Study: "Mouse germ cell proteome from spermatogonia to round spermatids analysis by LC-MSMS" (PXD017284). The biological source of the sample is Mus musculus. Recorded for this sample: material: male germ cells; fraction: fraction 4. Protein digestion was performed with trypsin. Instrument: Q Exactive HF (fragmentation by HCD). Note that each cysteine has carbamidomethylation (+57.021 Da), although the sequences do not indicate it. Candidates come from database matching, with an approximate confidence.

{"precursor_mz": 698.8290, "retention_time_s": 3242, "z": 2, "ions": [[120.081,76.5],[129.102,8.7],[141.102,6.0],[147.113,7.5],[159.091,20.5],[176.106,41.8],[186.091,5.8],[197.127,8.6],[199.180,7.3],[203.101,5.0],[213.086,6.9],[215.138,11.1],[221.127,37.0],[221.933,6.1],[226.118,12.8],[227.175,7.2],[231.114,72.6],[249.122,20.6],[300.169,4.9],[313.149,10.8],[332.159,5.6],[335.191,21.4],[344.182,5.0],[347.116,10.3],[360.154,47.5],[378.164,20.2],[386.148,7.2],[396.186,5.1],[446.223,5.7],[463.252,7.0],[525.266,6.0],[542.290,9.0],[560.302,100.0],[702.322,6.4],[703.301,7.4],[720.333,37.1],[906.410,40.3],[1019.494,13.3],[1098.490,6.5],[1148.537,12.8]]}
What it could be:
1. FTEIWCPQSTK (99%)
Molecular formula: C63H93N15O19S
Precursor mass error: -4.2 ppm
Explained intensity: 83%
Backbone bonds with an ion: 8 of 10
Organism: Mus musculus
Neutral mass: 1395.643 Da
Order not shown by the fragments: F1-T2, S9-T10
Identified fragments: 120.081 is Imm-F | 129.102 is y1-H2O | 147.113 is y1 | 159.091 is Imm-W | 221.127 is a2 | 226.118 is internal PQ | 231.114 is b2-H2O | 249.122 is b2 | 300.169 is internal IW | 313.149 is internal PQS | 335.191 is y3 | 344.182 is internal TEI | 347.116 is internal WC | 360.154 is b3-H2O | 378.164 is b3 | 386.148 is internal CPQ | 446.223 is y4-NH3 | 463.252 is y4 | 542.290 is y5-H2O | 560.302 is y5 | 702.322 is y6-H2O | 703.301 is y6-NH3 | 720.333 is y6 | 906.410 is y7 | 1019.494 is y8 | 1148.537 is y9